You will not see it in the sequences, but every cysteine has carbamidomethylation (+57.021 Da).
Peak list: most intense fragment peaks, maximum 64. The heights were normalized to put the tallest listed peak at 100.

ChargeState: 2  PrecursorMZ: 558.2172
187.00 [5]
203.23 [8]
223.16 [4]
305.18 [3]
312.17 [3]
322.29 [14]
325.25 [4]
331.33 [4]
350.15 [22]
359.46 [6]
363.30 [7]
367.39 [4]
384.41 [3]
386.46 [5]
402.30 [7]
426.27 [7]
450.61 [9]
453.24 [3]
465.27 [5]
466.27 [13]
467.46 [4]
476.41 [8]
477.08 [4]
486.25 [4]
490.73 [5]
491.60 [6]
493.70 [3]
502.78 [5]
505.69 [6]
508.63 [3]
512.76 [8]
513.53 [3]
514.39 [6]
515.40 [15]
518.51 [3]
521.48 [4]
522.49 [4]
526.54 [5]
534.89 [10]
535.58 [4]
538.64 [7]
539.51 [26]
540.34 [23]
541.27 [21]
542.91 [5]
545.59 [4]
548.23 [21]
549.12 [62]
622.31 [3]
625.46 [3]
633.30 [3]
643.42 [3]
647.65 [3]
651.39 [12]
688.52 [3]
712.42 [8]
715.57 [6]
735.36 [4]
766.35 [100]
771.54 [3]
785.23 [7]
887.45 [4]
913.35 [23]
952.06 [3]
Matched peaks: 203.23 -> y2 +PS, 331.33 -> y3 +K, 651.39 -> y5 +CC, 766.35 -> y6 +D, 350.15 -> b2 +YW, 465.27 -> b3 +D, 785.23 -> b5 +CC, 913.35 -> b6 +K, 633.30 -> y5-H2O, 322.29 -> a2, 549.12 -> parent-H2O²⁺
Possible peptides:
1. YWDCCKPS (0.99)
Error: -1.2 ppm
Share of listed intensity explained: 43%
Cleavages seen: 4 of 7
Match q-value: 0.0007
Specificity: one end was not made by the enzyme
Stretches of unproven order: Y1-W2, P7-S8

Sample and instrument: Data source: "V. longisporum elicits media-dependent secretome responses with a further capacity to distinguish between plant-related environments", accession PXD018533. Derived from Verticillium longisporum. Experimental condition: strain: Vl43; material: culture supernatant (exoproteome); medium: simulated xylem medium; time: 4 days in test medium after 4 days pre-culture. enzyme=trypsin. Mass spectrometer LTQ Orbitrap Velos, fragmentation CID. Fragment m/z values are accurate only to about 0.5.